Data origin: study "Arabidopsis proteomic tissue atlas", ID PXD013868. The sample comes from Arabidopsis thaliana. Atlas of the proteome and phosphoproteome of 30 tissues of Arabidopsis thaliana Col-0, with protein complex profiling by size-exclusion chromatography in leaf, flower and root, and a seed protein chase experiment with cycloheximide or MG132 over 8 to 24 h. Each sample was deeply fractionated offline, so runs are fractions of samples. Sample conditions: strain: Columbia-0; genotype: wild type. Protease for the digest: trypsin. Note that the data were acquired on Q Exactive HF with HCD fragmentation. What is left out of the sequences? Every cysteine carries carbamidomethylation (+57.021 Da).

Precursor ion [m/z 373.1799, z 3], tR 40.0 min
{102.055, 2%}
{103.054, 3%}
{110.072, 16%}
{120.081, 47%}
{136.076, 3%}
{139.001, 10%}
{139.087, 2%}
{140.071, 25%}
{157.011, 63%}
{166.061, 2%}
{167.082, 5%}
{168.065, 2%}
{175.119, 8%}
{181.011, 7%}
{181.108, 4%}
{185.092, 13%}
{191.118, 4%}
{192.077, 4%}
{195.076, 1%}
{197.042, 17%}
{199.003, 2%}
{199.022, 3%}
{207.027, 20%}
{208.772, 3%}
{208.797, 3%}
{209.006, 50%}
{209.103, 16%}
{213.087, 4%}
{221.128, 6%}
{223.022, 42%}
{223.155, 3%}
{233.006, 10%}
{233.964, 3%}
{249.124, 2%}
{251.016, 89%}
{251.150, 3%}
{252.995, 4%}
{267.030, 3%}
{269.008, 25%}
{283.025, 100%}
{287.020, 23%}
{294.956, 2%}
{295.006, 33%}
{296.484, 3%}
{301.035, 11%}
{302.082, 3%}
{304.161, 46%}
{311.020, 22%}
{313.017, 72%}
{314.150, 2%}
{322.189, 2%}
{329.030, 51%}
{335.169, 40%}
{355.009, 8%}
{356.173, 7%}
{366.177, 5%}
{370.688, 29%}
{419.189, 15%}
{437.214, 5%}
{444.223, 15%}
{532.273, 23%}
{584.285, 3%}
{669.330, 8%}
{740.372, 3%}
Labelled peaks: 175.119 y1 +R; 304.161 y2 +E; 419.189 y3 +D; 532.273 y4 +I; 669.330 y5 +H; 335.169 y5++; 740.372 y6 +A; 370.688 y6++; 444.223 y7++ +F; 296.484 y7+++; 213.087 b2-H2O; 102.055 a1; 322.189 int. AHI; 356.173 int. FAH; 366.177 int. HID; 437.214 int. AHID; 110.072 immonium H; 120.081 immonium F
Call: ETFAHIDER - 99%
PTMs: none
Theoretical neutral mass: 1116.5200 Da
Intensity explained: 26%
Cleavages seen: 7 of 8
Precursor neutral mass: 1116.518 Da